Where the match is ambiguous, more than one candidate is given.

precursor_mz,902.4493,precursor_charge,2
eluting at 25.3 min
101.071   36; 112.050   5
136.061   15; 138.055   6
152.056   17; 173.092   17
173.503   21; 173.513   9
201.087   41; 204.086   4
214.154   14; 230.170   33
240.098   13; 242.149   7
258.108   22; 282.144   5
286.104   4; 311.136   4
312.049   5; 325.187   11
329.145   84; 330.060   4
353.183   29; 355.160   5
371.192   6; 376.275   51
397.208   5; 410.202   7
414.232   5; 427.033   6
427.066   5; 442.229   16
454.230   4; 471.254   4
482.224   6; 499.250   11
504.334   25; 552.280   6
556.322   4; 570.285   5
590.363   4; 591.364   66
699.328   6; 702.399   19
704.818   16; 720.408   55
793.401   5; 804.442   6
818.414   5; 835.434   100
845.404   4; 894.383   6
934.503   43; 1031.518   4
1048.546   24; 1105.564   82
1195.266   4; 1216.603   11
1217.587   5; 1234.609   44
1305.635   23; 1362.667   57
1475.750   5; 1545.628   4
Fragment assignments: 376.275 [y1]; 504.334 [y2]; 591.364 [y3]; 720.408 [y4]; 835.434 [y5]; 934.503 [y6]; 1048.546 [y7]; 1105.564 [y8]; 1234.609 [y9]; 1305.635 [y10]; 1362.667 [y11]; 1475.750 [y12]; 201.087 [b2]; 329.145 [b3]; 442.229 [b4]; 499.250 [b5]; 570.285 [b6]; 699.328 [b7]; 702.399 [y4-18]; 818.414 [y5-17]; 1031.518 [y7-17]; 1216.603 [y9-18]; 1217.587 [y9-17]; 793.401 [y13-18^2]; 311.136 [b3-18]; 482.224 [b5-17]; 552.280 [b6-18]; 173.092 [a2]; 414.232 [a4]; 471.254 [a5]; 214.154 [int. QL-28]; 240.098 [int. EQ-18]; 242.149 [int. QL]; 258.108 [int. EQ]; 353.183 [int. EQL-18]; 371.192 [int. EQL]; 101.071 [immonium Q]; 230.170 [intact tag]
Putative peptide: AEQLGAEGNVDESQK(tmt)
Estimated probability: 99%
Mods: a TMT 6/10/11-plex tag on K15; Calculated mass: 1802.8849 Da; Precursor error: -0.5 ppm; Share of listed intensity explained: 84%; Backbone bonds with an ion: 13 of 14; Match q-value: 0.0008; Residues whose order the peaks leave open: A1-E2

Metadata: In terms of species, the sample is from Homo sapiens. SDS lysis of frozen tumour tissue, pooling per subgroup, trypsin digestion, TMT 4-plex labelling, basic pH RP fractionation into 12 fractions, TiO2 phosphopeptide enrichment; nanoLC-MS/MS on Orbitrap Fusion/Velos, HCD, data-dependent. Recorded for this sample: material: pituitary tumour tissue; clinical group: non-functioning pituitary tumour; extract: TiO2 phosphopeptide enrichment; tmt channels: non-invasive/non-recurrent (126), invasive (127, 129), recurrent (130); fraction: bRPLC fraction 9. Digestion enzyme: trypsin. Dissociation method: HCD.